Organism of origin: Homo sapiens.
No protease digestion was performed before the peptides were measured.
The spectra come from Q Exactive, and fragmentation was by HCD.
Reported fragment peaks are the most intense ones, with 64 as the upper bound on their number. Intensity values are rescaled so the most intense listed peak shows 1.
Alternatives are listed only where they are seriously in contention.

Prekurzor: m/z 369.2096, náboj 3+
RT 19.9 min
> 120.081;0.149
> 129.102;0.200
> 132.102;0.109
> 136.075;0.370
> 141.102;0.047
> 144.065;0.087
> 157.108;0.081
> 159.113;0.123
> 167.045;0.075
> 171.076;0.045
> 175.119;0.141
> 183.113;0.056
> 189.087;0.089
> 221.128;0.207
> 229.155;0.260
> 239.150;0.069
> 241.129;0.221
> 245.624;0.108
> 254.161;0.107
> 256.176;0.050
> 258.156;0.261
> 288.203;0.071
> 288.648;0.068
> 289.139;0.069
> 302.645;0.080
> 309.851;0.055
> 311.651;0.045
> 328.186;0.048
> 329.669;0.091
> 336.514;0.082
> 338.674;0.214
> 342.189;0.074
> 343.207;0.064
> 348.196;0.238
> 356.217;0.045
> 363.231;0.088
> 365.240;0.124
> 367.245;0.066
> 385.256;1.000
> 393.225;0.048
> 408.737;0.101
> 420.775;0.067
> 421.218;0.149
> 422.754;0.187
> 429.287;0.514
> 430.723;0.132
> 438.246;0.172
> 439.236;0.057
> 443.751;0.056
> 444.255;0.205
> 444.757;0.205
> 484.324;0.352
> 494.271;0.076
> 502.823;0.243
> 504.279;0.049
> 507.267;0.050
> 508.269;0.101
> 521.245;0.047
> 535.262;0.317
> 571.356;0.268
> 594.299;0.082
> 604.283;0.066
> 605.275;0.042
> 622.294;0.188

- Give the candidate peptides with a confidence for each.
  TRYNSVRPL, probability 0.99

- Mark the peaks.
  132.102 -> y1 | 136.075 -> immonium Y | 229.155 -> y2 | 241.129 -> b2-NH3 | 254.161 -> internal RP | 256.176 -> internal VR | 258.156 -> b2 | 302.645 -> b5-H2O 2+ | 311.651 -> b5 2+ | 343.207 -> y6 2+ | 367.245 -> y3-H2O | 385.256 -> y3 | 393.225 -> a3 | 421.218 -> b3 | 430.723 -> b7-NH3 2+ | 439.236 -> b7 2+ | 484.324 -> y4 | 494.271 -> y8-NH3 2+ | 507.267 -> a4 | 521.245 -> internal RYNS | 535.262 -> b4 | 571.356 -> y5 | 594.299 -> a5 | 604.283 -> b5-H2O | 622.294 -> b5

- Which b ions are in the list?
  b2, b3, b4, b5 and b7.

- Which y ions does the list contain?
  y1, y2, y3, y4, y5 and y6.

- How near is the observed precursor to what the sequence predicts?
  A theoretical m/z of 369.2086 puts the error at +2.7 ppm.

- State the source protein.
  E3 ubiquitin-protein ligase COP1 (COP1, Q8NHY2), residues 400 to 408.